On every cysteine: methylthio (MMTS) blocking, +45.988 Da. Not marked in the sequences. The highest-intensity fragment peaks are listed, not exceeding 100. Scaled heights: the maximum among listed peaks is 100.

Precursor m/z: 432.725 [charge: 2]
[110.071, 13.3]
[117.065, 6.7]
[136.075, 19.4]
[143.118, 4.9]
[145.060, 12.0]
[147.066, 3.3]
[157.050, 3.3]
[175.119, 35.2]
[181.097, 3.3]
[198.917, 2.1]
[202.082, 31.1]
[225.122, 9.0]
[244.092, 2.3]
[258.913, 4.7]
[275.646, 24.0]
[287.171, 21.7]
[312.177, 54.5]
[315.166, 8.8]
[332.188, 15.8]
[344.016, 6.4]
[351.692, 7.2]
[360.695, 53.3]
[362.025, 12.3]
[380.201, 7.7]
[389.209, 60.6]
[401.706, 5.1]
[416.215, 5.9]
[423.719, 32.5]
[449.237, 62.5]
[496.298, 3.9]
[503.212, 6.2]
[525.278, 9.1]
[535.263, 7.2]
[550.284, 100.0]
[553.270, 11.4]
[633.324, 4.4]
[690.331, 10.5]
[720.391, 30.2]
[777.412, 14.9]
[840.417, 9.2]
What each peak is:
ion	m/z
y1	175.119
y2	312.177
y3	449.237
y4	550.284
y4++	275.646
y5++	332.188
y6	720.391
y6++	360.695
y7	777.412
y7++	389.209
b2	145.060
b3	202.082
b4	315.166
b5	416.215
b6	553.270
b7	690.331
y6-H2O++	351.692
y7-H2O++	380.201
b6-H2O	535.263
a2	117.065
a4	287.171
a6	525.278
prec-H2O++	423.719
Imm-H	110.071
Suggested sequence: SGGLTHHR, very strong
Calculated mass: 863.4362 Da
Cleavages seen: 7 of 7
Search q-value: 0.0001
Measured neutral mass: 863.435 Da
Peptide ends: one end was not made by the enzyme
Order not shown by the fragments: none

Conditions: Proteins were proteolysed with trypsin. Note that the instrument was LTQ Orbitrap Elite.